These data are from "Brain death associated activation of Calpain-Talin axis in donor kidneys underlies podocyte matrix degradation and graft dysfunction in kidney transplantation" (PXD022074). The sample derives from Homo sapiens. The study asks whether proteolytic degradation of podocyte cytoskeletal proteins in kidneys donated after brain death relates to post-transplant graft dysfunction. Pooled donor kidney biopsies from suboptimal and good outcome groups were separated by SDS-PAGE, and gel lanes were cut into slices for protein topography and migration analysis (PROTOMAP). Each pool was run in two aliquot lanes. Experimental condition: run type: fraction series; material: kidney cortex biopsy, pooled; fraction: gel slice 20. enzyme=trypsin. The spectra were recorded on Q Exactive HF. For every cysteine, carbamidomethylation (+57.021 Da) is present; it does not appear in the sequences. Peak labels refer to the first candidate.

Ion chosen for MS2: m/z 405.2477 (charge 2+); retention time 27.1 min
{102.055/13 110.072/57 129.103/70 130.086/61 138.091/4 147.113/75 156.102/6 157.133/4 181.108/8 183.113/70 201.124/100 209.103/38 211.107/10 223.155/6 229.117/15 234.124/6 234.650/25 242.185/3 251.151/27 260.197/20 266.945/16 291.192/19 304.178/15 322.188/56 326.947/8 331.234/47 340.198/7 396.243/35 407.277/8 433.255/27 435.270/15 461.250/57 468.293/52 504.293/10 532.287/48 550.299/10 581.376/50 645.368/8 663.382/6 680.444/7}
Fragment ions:
- 102.055: a1
- 110.072: imm. H
- 129.103: y1-H2O
- 130.086: y1-NH3
- 147.113: y1
- 181.108: int(HA-CO)
- 201.124: a2
- 209.103: int(HA)
- 211.107: b2-H2O
- 223.155: int(LH-CO)
- 229.117: b2
- 234.650: y4++
- 242.185: y2-H2O
- 251.151: int(LH)
- 260.197: y2
- 291.192: y5++
- 322.188: int(LHA)
- 331.234: y3
- 396.243: precursor-H2O++
- 435.270: int(LHAL)
- 461.250: b4-H2O
- 468.293: y4
- 532.287: b5-H2O
- 550.299: b5
- 581.376: y5
- 645.368: b6-H2O
- 663.382: b6
- 680.444: y6
Proposed peptide: EVLHALK
How sure: very strong, 99%
Mods: none
Formula: C37H64N10O10
Calculated mass: 808.4807 Da
Precursor error: +0.2 ppm
Intensity explained: 84%
Backbone bonds with an ion: 6 of 6
Protein match: m-AAA protease-interacting protein 1, mitochondrial (MAIP1, Q8WWC4)
Taxon: Homo sapiens
Measured neutral mass: 808.481 Da